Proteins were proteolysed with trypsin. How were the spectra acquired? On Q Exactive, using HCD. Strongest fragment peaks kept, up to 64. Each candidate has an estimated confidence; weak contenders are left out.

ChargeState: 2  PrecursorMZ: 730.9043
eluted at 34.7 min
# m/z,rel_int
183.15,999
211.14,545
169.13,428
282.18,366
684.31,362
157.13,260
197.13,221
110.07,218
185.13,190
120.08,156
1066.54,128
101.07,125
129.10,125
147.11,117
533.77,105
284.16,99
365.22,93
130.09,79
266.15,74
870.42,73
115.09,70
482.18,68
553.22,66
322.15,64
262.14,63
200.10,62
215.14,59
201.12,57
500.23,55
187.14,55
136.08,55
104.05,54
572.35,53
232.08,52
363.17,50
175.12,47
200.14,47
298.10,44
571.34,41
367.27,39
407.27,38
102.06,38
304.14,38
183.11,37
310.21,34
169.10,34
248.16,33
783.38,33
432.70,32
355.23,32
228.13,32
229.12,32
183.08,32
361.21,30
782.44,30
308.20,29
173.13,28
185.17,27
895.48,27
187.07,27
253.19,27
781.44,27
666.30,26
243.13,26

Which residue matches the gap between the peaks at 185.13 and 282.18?
Spacing 97.05 -> proline (P), residue mass 97.05.

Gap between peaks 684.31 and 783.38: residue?
Peak-to-peak difference 99.07; matches valine (V), residue mass 99.07.

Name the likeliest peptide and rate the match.
ALPLPVSVPSHC(cam)AL
How sure: 99%

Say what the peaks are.
363.17 -> y3 | 500.23 -> y4 | 684.31 -> y6 | 783.38 -> y7 | 870.42 -> y8 | 1066.54 -> y10 | 533.77 -> y10^2+ | 185.13 -> b2 | 282.18 -> b3 | 666.30 -> y6-18 | 157.13 -> a2 | 266.15 -> int. PVS-18 | 284.16 -> int. PVS | 304.14 -> int. PSH-18 | 308.20 -> int. PLP | 310.21 -> int. LPV | 322.15 -> int. PSH | 407.27 -> int. PLPV | 482.18 -> int. PSHC(cam) | 553.22 -> int. PSHC(cam)A | 110.07 -> immonium H

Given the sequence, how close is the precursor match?
The calculated m/z is 730.9001, so the error is +5.7 ppm.